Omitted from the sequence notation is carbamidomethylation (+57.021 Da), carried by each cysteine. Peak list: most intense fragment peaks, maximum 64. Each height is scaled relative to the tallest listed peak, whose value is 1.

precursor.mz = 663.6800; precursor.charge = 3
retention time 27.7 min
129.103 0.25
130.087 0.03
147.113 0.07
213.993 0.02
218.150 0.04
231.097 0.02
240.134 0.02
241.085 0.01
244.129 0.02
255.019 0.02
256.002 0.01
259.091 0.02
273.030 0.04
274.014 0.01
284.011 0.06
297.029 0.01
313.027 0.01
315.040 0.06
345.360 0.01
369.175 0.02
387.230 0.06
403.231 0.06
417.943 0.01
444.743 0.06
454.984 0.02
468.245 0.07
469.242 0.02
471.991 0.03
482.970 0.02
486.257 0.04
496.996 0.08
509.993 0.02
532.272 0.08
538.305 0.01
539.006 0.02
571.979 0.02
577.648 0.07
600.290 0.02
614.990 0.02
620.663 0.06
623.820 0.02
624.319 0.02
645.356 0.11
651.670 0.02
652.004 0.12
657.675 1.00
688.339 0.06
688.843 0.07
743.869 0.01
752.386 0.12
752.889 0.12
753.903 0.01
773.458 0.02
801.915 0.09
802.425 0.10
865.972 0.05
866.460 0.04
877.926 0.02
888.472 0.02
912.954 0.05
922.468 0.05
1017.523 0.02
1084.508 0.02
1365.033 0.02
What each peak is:
  147.113 y1 +K
  218.150 y2 +A
  403.231 y5 +GGA
  532.272 y6 +E
  645.356 y7 +L
  773.458 y8 +K
  387.230 y8 2+
  888.472 y9 +D
  444.743 y9 2+
  1017.523 y10 +E
  623.820 y12 2+ +TQ
  688.339 y13 2+ +E
  752.386 y14 2+ +K
  801.915 y15 2+ +V
  865.972 y16 2+ +K
  577.648 y16 3+
  620.663 y17 3+ +E
  259.091 b2 +EE
  486.257 b4 +KV
  129.103 y1-H2O
  130.087 y1-NH3
  743.869 y14-NH3 2+
  241.085 b2-H2O
  369.175 b3-H2O
  468.245 b4-H2O
  1084.508 b9-NH3
  877.926 b16-NH3 2+
  912.954 b17-H2O 2+
  231.097 a2
  657.675 prec-H2O 3+
  244.129 internal DK
  624.319 y12 2+ 13C
  688.843 y13 2+ 13C
  752.889 y14 2+ 13C
Best hit: EEKVKETQEDKLEGGAAK
Estimated probability: 0.99
Modified residues: none; Chemical formula: C83H141N23O33; Calculated mass: 1988.0062 Da; Cleavages seen: 14 of 17; Source protein: Band 4.1-like protein 2 (EPB41L2, O43491); Residues: 174-191; Species: Homo sapiens; Measured neutral mass: 1988.018 Da; Order not shown by the fragments: T7-Q8, G14-A16

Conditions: The biological material was derived from Homo sapiens. Enzyme used for proteolysis: trypsin. Fragmentation mode: HCD.